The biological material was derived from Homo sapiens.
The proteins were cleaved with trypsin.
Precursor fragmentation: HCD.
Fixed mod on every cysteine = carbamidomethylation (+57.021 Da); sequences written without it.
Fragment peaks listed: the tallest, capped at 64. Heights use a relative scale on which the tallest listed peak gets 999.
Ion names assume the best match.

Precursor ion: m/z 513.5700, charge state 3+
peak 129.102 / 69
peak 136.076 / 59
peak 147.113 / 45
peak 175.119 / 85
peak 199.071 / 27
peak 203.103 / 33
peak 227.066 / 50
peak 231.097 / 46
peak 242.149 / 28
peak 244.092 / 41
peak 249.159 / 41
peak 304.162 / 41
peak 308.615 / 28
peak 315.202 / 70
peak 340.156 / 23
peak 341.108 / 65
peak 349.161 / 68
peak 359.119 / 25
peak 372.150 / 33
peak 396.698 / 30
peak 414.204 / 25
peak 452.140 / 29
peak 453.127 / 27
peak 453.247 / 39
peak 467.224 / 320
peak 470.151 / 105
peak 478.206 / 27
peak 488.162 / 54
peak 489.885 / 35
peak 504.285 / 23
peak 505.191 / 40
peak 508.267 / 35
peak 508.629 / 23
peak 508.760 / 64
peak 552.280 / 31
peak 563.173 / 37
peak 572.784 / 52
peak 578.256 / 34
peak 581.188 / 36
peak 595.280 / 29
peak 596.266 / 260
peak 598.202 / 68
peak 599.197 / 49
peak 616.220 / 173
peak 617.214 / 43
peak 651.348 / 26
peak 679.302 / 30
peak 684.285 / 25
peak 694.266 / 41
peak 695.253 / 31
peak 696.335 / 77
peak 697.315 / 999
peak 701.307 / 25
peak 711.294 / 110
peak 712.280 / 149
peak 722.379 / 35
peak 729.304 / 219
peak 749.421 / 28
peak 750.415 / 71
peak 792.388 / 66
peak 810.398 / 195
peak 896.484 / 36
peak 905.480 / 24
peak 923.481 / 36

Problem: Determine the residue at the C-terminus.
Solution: Arginine, R.

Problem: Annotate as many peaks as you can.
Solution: 175.119 y1 +R, 304.162 y2 +E, 467.224 y3 +Y, 596.266 y4 +Q[Deamidated], 697.315 y5 +T, 349.161 y5²⁺, 810.398 y6 +L, 923.481 y7 +L, 359.119 b3 +EDN, 488.162 b4 +E, 616.220 b5 +Q, 729.304 b6 +L, 578.256 y4-H2O, 679.302 y5-H2O, 340.156 y5-H2O²⁺, 792.388 y6-H2O, 396.698 y6-H2O²⁺, 905.480 y7-H2O, 227.066 b2-H2O, 341.108 b3-H2O, 470.151 b4-H2O, 599.197 b5-NH3, 711.294 b6-H2O, 712.280 b6-NH3, 701.307 a6, 203.103 internal-TQ[Deamidated]-CO, 231.097 internal-TQ[Deamidated], 242.149 internal-QL, 244.092 internal-NE, 372.150 internal-NEQ, 136.076 imm Y

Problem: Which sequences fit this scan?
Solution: EDNEQLLTQ[Deamidated]YER (99%)

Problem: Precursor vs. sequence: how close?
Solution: The mass error is -0.9 ppm, as the calculated m/z is 513.5705.

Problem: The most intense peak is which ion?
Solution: The peak at m/z 697.315 is y5: the last 5 residues (TQYER), charge 1+.